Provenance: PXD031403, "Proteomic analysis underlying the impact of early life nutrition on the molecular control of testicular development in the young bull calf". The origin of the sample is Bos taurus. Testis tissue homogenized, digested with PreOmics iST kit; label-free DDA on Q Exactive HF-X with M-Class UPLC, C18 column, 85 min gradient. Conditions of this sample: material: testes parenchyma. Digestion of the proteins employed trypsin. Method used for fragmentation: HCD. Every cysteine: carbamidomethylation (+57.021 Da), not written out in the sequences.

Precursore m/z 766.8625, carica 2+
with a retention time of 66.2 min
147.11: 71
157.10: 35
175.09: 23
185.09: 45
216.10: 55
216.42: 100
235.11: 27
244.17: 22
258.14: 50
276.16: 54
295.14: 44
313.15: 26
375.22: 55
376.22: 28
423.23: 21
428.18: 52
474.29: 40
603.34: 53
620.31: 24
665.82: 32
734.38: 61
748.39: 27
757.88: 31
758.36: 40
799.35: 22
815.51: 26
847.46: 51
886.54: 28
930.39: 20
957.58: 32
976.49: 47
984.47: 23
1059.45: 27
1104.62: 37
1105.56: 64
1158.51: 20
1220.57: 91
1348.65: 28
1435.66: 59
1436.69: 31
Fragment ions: 147.11: y1, 276.16: y2, 375.22: y3, 474.29: y4, 603.34: y5, 734.38: y6, 847.46: y7, 976.49: y8, 1105.56: y9, 1220.57: y10, 1348.65: y11, 1435.66: y12, 185.09: b2, 313.15: b3, 428.18: b4, 799.35: b7, 930.39: b8, 1059.45: b9, 1158.51: b10, 258.14: y2-H2O, 665.82: y11-H2O^2, 295.14: b3-H2O, 157.10: a2, 758.36: parent-NH3^2, 216.10: internal-SQ
Likeliest peptide: PSQDEELMEVVEK (confidence 99%)
Modified residues: none
Theoretical neutral mass: 1531.7076 Da
Error: +1.9 ppm
Precursor neutral mass: 1531.710 Da